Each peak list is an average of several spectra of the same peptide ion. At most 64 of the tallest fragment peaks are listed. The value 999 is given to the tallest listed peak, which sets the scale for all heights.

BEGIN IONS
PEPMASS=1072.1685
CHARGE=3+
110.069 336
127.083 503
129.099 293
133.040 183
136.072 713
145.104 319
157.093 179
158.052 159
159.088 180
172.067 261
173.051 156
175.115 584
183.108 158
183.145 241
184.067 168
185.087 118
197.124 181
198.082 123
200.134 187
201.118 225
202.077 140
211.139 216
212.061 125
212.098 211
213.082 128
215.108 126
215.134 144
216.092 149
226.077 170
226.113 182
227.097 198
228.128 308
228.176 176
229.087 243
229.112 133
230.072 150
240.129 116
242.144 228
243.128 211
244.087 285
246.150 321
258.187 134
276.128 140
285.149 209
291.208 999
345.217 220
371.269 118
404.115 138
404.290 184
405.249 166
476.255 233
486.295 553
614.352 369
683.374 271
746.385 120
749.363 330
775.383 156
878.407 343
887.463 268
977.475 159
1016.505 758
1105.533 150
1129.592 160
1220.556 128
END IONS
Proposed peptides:
#1 [iTRAQ4plex]-ILDQC[Carbamidomethyl]LELQMFQGNC[Carbamidomethyl]DQVESWMVAR (confidence 99%)
Monoisotopic mass: 3213.4837 Da
Residues the ladder does not order: C5-L6, Q9-C15, S20-W21
Fragment ions:
* 1016.505 = b7
* 175.115 = y1
* 486.295 = b3
* 614.352 = b4
* 878.407 = y7
* 749.363 = y6
* 246.150 = y2
* 145.104 = tag ion
* 887.463 = b6
* 476.255 = y4
* 345.217 = y3
* 133.040 = immonium C(cam)
* 159.088 = immonium W
* 1129.592 = b8
* 977.475 = y8
* 1105.533 = y9
* 404.115 = internal DQC[Carbamidomethyl]
* 258.187 = b1
* 1220.556 = y10
* 371.269 = b2

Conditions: Sampled organism(s): Plasmodium falciparum. The method of fragmentation was HCD.